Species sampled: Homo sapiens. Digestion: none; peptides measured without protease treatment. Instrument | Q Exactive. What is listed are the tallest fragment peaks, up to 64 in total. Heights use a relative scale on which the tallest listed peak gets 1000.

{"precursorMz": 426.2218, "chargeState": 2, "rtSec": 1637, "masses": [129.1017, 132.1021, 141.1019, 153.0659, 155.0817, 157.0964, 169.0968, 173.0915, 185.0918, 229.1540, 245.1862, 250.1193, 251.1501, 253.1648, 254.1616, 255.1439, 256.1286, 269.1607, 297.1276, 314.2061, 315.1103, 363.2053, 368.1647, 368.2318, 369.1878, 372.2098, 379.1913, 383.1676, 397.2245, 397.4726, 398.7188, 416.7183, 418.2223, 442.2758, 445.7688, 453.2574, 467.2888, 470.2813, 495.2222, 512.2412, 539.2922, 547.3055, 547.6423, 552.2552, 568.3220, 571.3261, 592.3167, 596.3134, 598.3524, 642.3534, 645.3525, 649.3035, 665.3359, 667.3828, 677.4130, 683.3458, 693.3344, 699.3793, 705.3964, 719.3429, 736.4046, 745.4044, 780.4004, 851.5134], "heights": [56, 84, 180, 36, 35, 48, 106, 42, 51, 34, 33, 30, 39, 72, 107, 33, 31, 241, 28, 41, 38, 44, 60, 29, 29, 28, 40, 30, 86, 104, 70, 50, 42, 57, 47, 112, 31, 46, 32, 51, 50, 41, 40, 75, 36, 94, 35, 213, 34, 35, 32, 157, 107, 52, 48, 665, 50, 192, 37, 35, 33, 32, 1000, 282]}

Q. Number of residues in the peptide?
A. The peptide has 9 residues.

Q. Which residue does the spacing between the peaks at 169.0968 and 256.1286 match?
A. The distance between the peaks is 87.0318, which fits the residue mass of serine (S), 87.0320.

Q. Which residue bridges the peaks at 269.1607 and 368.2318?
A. The step is 99.0711; valine (V) has residue mass 99.0684 and matches it.

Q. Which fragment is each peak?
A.
- 129.1017: int(GV-CO)
- 132.1021: y1
- 141.1019: a2
- 157.0964: int(GV)
- 169.0968: b2
- 185.0918: int(PS)
- 251.1501: y2-H2O
- 256.1286: b3
- 269.1607: y2
- 368.2318: y3
- 539.2922: y5
- 596.3134: y6
- 665.3359: y7-H2O
- 683.3458: y7
- 780.4004: y8

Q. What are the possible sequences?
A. {"APSGNGVHL": "99%"}

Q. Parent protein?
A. NF-X1-type zinc finger protein NFXL1 (NFXL1, Q6ZNB6), residues 22 to 30.

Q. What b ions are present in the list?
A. b2 and b3.